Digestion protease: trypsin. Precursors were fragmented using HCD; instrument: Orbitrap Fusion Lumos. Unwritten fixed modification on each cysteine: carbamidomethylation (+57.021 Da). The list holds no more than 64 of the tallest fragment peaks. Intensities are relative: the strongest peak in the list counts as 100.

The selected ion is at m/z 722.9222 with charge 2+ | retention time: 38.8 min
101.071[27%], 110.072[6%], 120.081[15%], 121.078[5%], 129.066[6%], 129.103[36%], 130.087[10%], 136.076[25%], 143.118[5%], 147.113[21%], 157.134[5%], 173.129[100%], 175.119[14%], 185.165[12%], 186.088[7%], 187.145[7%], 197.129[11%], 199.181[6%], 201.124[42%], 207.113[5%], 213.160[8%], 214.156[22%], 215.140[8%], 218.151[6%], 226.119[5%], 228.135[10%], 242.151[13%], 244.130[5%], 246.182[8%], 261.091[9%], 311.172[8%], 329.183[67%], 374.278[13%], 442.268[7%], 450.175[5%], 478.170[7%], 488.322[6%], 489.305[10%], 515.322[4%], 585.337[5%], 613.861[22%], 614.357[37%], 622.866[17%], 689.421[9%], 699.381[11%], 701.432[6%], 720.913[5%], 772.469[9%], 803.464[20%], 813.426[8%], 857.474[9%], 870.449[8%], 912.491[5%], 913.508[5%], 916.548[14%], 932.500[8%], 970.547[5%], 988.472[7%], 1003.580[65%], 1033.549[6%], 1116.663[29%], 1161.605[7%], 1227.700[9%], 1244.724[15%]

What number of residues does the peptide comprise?
It contains 13 residues.

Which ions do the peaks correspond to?
101.071 is Imm-Q, 129.103 is y1-H2O, 130.087 is y1-NH3, 147.113 is y1, 173.129 is a2, 201.124 is b2, 214.156 is internal QI-CO, 228.135 is internal VQ, 242.151 is internal QI, 244.130 is internal DK, 246.182 is y2, 311.172 is b3-H2O, 329.183 is b3, 374.278 is y3, 442.268 is b4, 489.305 is y4, 613.861 is y11-H2O^2+, 614.357 is y11-NH3^2+, 622.866 is y11^2+, 689.421 is y6, 803.464 is y7, 916.548 is y8, 1003.580 is y9, 1116.663 is y10, 1227.700 is y11-NH3, 1244.724 is y11

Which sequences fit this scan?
{"TVQISLNSIDKVK": "high"}

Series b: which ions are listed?
b2, b3 and b4.